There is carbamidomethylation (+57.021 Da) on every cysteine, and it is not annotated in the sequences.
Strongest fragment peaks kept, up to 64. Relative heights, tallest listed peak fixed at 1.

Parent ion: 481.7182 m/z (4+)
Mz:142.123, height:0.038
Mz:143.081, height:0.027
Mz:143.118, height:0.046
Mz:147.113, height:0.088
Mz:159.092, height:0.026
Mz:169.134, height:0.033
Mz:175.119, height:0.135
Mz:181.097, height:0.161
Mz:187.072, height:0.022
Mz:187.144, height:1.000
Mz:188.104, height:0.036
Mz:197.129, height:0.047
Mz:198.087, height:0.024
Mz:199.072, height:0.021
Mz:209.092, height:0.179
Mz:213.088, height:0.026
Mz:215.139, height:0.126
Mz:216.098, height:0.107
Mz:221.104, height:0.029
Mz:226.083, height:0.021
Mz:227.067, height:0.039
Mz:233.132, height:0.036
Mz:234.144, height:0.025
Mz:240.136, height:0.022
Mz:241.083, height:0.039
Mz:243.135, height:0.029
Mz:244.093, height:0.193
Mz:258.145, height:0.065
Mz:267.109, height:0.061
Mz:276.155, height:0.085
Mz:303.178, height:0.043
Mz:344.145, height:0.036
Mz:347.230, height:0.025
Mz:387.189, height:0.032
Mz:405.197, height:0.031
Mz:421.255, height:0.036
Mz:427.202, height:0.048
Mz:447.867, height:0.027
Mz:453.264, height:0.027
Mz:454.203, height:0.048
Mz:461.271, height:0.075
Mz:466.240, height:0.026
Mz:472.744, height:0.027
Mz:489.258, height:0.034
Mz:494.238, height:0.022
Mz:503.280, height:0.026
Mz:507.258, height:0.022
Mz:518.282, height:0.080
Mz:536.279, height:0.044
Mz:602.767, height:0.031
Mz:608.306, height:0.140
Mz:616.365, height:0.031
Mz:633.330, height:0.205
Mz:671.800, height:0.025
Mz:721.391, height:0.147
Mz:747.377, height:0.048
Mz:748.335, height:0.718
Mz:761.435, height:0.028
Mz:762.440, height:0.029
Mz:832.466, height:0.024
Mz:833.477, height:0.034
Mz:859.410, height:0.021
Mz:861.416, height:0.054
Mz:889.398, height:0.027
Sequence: EPGGELHWEGNGPHHDR (prob. 90%)
Formula: C82H114N28O27
Monoisotopic mass: 1922.8408 Da
Explained intensity: 10%
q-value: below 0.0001
Protein: Laforin (Epm2a, Q91XQ2)
Taxon: Rattus norvegicus
Peak assignments: 209.092 b2-18 | 175.119 y1 | 427.202 y3 | 602.767 y10^2+ | 447.867 y11^3+ | 889.398 y8 | 159.092 imm W | 671.800 b13-18^2+

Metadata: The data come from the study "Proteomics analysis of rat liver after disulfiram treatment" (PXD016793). The sample derives from Rattus norvegicus. Recorded for this sample: strain: Sprague-Dawley; material: liver; treatment: none (standard diet alone); dose: 0 mg/kg body weight; medium: standard diet; time: 12 weeks. The protease here was trypsin. The measurements used Q Exactive as the mass spectrometer and HCD for fragmentation.